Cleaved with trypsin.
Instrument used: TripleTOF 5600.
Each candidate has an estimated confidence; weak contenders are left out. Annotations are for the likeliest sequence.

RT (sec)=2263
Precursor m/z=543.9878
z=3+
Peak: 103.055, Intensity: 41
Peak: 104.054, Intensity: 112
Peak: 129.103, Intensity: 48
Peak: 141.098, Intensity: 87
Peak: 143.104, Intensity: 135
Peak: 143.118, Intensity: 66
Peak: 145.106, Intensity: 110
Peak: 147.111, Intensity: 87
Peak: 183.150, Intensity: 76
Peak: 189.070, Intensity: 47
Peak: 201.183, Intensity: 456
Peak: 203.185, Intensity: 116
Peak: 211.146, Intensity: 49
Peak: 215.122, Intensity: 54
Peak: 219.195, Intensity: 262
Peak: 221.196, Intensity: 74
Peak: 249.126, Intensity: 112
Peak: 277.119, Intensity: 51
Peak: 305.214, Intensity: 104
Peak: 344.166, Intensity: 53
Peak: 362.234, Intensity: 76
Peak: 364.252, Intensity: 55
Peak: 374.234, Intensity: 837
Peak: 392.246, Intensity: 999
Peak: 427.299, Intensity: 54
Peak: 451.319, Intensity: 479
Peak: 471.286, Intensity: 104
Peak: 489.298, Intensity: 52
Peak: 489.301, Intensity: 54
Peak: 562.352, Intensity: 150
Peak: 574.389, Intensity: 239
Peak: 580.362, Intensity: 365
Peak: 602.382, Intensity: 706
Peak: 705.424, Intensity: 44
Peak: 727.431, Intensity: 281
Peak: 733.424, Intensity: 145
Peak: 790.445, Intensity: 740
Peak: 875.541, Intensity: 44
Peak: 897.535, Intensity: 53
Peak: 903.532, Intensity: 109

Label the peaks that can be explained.
ion	m/z
y1	451.319
y2	580.362
y3	727.431
y5	897.535
b1	392.246
b2	489.298
b3	602.382
b4	733.424
b5	790.445
b6	903.532
y2-H2O	562.352
b2-H2O	471.286
a1	364.252
a3	574.389
a4	705.424
int PL-CO	183.150
int MG	189.070
int PL	211.146
int FE-CO	249.126
int FE	277.119
imm(M)	104.054
whole tag	305.214

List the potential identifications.
(+304.21)-SPLMGLFEK(+304.21), 99%

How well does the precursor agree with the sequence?
The calculated m/z comes out at 543.9880, for an error of -0.3 ppm.

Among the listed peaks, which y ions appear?
y1, y2, y3 and y5.

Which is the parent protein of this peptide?
Guanosine nucleotide diphosphate dissociation inhibitor (Ahy_B03g063342, A0A444ZX33), residues 127 to 135; number of other genes with the same peptide: 3.